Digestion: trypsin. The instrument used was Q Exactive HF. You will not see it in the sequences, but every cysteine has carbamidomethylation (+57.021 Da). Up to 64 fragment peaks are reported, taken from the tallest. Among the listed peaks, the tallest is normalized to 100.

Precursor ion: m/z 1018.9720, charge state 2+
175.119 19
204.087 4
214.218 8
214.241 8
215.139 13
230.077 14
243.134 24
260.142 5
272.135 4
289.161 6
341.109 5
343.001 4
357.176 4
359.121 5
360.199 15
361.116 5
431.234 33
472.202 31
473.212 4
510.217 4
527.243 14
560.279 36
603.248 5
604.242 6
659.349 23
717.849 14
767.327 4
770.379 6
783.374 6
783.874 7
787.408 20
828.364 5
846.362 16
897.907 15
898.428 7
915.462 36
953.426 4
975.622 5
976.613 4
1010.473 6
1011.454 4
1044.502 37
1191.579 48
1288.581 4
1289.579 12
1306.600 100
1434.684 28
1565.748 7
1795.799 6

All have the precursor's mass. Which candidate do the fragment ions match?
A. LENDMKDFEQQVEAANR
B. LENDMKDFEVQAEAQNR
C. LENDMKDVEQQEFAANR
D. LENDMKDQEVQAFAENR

Which one? A, LENDMKDFEQQVEAANR. Matching the b and y ions to the spectrum gives 21 for A, 16 for B, 17 for C and 14 for D.

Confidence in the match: 99%
Matched peaks:
1306.600	y11
1191.579	y10
1044.502	y9
915.462	y8
560.279	y5
431.234	y4
472.202	b4
1434.684	y12
243.134	b2
659.349	y6
787.408	y7
175.119	y1
846.362	b7
897.907	y15(2+)
360.199	y3
717.849	y12(2+)
230.077	int ND
215.139	a2
1289.579	y11-NH3
1565.748	y13
898.428	y8-NH3
783.874	y13(2+) isotope
783.374	y13(2+)
770.379	y7-NH3
289.161	y2
1010.473	p-NH3(2+)
361.116	int NDM
603.248	b5
260.142	int MK
359.121	int END
828.364	b7-H2O
341.109	int END-H2O
1288.581	y11-H2O
272.135	y2-NH3
953.426	y16-H2O(2+)
357.176	b3